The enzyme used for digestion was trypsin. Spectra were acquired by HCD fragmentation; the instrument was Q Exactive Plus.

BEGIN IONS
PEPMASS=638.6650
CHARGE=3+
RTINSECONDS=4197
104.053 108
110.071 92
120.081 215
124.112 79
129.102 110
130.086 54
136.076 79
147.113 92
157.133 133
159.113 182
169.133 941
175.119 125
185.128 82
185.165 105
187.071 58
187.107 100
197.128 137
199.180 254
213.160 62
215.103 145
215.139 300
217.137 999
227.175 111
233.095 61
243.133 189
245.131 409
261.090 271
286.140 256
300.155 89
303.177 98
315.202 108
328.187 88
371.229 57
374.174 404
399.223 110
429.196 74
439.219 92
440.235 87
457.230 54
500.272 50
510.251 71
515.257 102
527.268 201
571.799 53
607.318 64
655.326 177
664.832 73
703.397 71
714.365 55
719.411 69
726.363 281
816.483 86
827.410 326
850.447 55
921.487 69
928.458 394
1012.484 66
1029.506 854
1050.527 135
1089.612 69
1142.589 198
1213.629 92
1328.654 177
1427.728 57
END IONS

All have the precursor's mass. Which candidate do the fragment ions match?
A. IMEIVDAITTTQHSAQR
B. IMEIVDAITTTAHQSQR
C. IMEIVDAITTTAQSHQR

Result: C, IMEIVDAITTTAQSHQR. Ion types: b and y; matched: 17 for A, 18 for B and 20 for C.

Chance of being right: 98%
Peak identities: 104.053 -> imm(M), 110.071 -> imm(H), 157.133 -> int. AI-CO, 175.119 -> y1, 185.128 -> int. AI, 185.165 -> int. IV-CO, 187.071 -> int. DA, 187.107 -> int. VD-CO, 197.128 -> int. IT-H2O, 213.160 -> int. IV, 215.103 -> int. VD, 215.139 -> int. IT, 217.137 -> a2, 233.095 -> int. ME-CO, 243.133 -> int. EI, 245.131 -> b2, 261.090 -> int. ME, 286.140 -> int. VDA, 300.155 -> int. DAI, 303.177 -> y2, 328.187 -> int. IVD, 374.174 -> b3, 399.223 -> int. IVDA, 440.235 -> y3, 457.230 -> int. EIVD, 515.257 -> y9^2, 527.268 -> y4, 571.799 -> y10^2, 607.318 -> y11^2, 655.326 -> y5, 664.832 -> y12^2, 714.365 -> y13^2, 726.363 -> y6, 827.410 -> y7, 928.458 -> y8, 1012.484 -> y9-NH3, 1029.506 -> y9, 1142.589 -> y10, 1213.629 -> y11, 1328.654 -> y12, 1427.728 -> y13